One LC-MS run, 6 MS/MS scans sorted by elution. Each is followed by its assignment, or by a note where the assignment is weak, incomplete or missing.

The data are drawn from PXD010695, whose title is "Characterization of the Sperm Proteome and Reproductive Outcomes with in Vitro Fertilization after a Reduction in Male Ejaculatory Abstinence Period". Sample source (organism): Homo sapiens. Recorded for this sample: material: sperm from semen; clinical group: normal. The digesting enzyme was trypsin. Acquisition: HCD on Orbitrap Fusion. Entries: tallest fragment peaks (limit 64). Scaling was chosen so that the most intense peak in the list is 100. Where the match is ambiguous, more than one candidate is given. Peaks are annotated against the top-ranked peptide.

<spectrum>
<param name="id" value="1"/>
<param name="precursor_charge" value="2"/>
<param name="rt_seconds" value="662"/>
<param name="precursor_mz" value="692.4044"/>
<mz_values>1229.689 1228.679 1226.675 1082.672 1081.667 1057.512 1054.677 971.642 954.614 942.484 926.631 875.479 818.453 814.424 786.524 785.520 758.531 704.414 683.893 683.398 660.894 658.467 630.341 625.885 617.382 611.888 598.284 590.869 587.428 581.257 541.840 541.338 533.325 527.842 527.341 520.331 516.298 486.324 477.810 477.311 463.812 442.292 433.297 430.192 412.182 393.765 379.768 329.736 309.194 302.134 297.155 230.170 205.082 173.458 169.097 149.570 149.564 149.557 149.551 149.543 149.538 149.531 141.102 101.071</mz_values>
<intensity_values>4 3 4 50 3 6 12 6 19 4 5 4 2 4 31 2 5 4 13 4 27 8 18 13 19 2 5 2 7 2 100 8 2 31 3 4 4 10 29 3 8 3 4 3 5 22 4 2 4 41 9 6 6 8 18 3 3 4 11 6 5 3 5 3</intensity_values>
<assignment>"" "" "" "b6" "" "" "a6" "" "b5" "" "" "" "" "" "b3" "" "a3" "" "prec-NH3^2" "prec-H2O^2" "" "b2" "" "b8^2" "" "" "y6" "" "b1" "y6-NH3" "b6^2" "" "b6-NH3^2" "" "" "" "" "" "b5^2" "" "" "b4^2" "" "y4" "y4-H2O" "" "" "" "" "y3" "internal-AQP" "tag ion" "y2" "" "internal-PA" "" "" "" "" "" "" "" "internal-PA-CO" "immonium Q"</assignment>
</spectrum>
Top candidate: [TMT6plex]-K[TMT6plex]AQPAQPAD
Posterior probability: 0.99

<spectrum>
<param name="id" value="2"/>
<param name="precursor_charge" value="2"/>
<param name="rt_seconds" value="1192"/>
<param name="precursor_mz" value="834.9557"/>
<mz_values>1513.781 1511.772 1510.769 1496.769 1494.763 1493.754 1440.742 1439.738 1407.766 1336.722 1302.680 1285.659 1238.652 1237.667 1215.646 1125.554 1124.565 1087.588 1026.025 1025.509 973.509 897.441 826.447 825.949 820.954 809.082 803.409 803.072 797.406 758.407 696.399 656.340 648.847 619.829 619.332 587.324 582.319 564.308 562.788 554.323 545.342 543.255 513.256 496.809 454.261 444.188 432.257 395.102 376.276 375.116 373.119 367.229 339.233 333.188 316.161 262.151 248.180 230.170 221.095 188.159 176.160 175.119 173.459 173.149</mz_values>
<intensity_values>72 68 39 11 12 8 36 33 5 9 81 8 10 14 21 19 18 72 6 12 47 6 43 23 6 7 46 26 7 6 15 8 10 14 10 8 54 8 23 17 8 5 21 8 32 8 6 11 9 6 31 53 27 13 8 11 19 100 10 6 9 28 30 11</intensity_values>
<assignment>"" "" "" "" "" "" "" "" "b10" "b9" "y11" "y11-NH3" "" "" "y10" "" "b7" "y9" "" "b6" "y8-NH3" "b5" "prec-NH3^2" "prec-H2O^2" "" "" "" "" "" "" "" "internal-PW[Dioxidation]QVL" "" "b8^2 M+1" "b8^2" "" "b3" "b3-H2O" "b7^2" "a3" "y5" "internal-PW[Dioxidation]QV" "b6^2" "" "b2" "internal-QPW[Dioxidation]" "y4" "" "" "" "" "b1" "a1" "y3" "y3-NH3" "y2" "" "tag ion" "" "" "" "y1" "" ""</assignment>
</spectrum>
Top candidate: [TMT6plex]-HSQPW[Dioxidation]QVLVASR
Posterior probability: 0.90

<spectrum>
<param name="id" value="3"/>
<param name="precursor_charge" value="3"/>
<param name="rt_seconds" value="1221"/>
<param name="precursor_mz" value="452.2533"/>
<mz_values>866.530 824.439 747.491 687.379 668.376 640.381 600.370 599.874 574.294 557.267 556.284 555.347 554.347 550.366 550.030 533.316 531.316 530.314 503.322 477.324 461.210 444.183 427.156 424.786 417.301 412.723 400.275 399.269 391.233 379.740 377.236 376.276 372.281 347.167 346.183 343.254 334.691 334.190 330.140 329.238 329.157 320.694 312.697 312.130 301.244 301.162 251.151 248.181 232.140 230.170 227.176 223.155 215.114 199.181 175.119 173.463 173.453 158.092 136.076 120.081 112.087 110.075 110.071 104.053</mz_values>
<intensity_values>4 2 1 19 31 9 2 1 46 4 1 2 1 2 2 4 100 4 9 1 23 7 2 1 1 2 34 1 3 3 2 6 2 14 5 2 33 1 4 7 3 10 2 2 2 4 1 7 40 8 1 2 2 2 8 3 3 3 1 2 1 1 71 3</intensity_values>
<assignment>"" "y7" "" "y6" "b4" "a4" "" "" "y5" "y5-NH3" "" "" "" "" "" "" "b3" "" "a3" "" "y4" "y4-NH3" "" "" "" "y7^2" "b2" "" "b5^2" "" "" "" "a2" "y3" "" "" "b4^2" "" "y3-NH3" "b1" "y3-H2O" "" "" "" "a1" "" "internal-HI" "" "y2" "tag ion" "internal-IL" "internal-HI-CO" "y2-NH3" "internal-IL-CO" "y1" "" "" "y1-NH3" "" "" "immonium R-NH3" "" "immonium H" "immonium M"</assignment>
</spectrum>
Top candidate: [TMT6plex]-VAMHILNN[Deamidated]GR
Posterior probability: 0.99

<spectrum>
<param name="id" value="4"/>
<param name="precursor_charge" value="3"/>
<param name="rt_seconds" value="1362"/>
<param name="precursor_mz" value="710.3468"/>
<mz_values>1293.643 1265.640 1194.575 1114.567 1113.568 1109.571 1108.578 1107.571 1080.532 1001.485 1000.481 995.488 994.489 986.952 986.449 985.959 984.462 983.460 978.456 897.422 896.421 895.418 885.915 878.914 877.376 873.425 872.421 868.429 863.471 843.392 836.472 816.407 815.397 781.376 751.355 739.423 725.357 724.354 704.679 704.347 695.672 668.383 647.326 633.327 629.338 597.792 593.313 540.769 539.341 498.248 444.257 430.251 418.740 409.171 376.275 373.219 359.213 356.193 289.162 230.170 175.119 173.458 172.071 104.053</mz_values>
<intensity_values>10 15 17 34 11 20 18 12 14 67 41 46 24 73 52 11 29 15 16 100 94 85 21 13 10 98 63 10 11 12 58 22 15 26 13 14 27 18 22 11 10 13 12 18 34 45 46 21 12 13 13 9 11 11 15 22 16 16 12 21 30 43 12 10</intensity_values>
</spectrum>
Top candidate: unassigned

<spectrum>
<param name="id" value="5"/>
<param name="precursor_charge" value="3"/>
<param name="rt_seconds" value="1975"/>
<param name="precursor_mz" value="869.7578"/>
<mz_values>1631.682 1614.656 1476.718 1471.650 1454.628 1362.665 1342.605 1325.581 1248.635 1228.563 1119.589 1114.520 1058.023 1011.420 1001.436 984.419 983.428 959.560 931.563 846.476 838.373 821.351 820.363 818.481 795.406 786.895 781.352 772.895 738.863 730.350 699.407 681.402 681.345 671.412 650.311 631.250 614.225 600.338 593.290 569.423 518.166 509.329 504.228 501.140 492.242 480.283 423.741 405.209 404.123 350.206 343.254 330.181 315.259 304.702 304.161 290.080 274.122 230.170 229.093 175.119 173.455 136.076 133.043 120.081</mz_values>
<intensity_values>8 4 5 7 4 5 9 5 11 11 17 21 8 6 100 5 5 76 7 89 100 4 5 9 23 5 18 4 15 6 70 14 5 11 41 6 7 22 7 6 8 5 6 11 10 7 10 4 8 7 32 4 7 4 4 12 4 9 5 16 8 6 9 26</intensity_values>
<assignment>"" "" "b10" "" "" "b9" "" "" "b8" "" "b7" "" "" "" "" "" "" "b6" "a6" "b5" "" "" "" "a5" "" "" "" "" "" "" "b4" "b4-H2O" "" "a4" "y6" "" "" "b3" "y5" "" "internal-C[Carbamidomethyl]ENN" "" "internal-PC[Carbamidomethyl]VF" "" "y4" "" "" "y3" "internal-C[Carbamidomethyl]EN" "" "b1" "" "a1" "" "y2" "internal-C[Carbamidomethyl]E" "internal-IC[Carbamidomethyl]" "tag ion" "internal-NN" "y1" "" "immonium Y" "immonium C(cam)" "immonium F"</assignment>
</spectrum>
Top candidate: [TMT6plex]-LPC[Carbamidomethyl]VFIC[Carbamidomethyl]ENNLYGM[Oxidation]GTSTER picked at isotope +1
Posterior probability: 0.90

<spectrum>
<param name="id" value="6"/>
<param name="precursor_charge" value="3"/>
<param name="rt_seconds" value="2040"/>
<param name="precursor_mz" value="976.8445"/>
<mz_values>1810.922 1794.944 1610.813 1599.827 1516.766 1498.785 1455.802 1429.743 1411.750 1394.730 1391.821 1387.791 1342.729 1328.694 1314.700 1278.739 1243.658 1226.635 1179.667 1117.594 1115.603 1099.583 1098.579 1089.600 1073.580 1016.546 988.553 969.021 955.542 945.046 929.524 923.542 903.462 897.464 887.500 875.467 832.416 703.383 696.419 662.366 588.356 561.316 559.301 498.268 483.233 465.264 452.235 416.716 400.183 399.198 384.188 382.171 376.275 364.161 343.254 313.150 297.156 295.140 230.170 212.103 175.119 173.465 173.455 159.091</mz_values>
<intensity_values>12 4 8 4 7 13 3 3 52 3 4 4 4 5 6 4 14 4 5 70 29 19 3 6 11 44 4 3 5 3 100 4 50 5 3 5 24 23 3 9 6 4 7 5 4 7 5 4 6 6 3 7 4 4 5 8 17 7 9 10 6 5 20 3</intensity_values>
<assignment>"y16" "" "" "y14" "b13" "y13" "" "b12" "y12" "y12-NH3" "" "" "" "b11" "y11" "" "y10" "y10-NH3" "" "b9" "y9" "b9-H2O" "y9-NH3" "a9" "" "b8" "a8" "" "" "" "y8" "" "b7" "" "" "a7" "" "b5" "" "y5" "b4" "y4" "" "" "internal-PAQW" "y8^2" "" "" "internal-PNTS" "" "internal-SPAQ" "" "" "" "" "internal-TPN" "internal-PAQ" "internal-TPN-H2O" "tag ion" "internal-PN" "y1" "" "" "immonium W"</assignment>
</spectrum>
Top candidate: [TMT6plex]-TGSLDEALTPNTSPAQWPGITC[Carbamidomethyl]LIR picked at isotope +1
Posterior probability: 0.99